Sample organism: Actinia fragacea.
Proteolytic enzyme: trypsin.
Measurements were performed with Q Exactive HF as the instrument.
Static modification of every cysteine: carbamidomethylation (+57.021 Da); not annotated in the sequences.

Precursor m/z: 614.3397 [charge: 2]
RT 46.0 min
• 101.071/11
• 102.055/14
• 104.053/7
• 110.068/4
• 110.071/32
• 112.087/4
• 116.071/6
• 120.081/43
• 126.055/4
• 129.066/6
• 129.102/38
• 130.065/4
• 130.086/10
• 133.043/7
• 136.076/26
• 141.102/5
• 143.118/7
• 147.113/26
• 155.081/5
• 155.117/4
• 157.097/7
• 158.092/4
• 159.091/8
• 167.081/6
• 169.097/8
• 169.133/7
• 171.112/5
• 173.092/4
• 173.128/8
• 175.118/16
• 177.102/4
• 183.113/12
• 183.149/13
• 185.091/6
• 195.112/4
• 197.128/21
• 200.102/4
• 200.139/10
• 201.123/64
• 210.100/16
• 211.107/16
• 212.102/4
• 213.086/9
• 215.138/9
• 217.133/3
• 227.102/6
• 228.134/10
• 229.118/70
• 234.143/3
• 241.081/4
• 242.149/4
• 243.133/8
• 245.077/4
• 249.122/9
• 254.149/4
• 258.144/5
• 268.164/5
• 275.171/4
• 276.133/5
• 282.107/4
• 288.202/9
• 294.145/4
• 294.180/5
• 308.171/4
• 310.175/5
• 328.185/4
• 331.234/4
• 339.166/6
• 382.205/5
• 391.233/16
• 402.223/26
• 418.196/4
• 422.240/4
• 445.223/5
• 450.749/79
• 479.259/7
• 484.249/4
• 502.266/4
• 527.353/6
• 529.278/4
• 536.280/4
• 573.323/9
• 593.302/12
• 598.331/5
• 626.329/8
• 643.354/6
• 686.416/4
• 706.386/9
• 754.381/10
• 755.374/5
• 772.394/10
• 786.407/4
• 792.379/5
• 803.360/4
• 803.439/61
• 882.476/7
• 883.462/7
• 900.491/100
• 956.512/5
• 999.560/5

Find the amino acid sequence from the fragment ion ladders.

Charge 2+ and m/z 614.3397 put the neutral mass of the precursor at 1226.665 Da.

Start at 19.018 (water plus a proton) and follow the y series from the C-terminus:
y1 147.113: +128.095 = K
y2 275.171: +128.058 = Q
y3 422.240: +147.069 = F
y4 536.280: +114.040 = N
y5 593.302: +57.022 = G
y6 706.386: +113.084 = L/I
y7 803.439: +97.053 = P
y8 900.491: +97.052 = P
y9 999.560: +99.069 = V
Last y ion to whole peptide (MH+): 228.11 = possibly D + L/I, or E + V, or M + P

Beginning at a proton (1.007), read the b ions from the N-terminus:
b2 229.118: +228.111 = possibly D + L/I, or E + V, or M + P
b3 328.185: +99.067 = V

Putting the steps together: [gap 228.111]VPPLGNFQK. This is not a full sequence. Any L could be I.

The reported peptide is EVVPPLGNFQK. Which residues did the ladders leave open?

228.111 Da is EV, whose residues add up to 228.111.
Calculated mass 1226.666 Da; observed 1226.665 Da.

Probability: 99%
Interpreted peaks: y1 147.113 | y2 275.171 | y3 422.240 | y4 536.280 | y5 593.302 | y6 706.386 | y7 803.439 | y7 2+ 402.223 | y8 900.491 | y8 2+ 450.749 | y9 999.560 | b2 229.118 | b3 328.185 | y1-H2O 129.102 | y1-NH3 130.086 | y2-NH3 258.144 | y7-NH3 786.407 | y8-NH3 883.462 | b2-H2O 211.107 | b3-H2O 310.175 | a1 102.055 | a2 201.123 | int(LG-CO) 143.118 | int(VP-CO) 169.133 | int(LG) 171.112 | int(PP) 195.112 | int(VP) 197.128 | int(PLG) 268.164 | int(FQ) 276.133 | int(VPP) 294.180 | int(PLGN) 382.205 | int(PPLGN) 479.259 | int(PLGNF) 529.278 | int(PPLGNF) 626.329 | imm. Q 101.071 | imm. F 120.081